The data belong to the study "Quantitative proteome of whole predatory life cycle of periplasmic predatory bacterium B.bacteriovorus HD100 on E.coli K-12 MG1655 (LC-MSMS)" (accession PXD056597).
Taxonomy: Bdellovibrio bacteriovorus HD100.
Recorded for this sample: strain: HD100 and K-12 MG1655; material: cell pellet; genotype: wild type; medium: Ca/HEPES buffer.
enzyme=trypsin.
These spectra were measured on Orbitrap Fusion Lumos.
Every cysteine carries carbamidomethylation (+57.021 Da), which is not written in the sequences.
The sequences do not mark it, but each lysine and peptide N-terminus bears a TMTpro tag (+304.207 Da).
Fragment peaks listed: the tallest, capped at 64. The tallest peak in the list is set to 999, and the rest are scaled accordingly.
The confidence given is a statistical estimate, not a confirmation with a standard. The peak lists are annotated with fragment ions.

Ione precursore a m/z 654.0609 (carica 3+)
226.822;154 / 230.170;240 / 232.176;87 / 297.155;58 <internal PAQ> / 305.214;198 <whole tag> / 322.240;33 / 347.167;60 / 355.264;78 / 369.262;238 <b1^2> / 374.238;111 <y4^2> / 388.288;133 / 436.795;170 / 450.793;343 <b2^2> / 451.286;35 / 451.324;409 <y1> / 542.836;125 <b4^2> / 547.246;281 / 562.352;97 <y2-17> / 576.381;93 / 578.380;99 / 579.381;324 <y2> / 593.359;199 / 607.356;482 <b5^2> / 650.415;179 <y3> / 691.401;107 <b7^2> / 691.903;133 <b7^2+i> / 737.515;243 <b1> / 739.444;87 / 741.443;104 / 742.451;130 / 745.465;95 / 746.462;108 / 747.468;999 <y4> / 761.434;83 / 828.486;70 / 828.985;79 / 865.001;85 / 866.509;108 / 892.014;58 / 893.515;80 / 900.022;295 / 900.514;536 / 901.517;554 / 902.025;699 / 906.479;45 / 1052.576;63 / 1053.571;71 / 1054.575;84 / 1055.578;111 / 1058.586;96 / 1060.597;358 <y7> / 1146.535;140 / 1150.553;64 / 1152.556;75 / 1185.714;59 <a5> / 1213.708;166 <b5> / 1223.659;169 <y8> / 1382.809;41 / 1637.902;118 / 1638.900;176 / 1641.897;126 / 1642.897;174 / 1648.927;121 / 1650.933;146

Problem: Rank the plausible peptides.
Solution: KYPSEPAQK
Assignment confidence: 99%
Could also be: none close

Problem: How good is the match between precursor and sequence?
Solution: Theory gives m/z 654.0610; the error is then -0.1 ppm.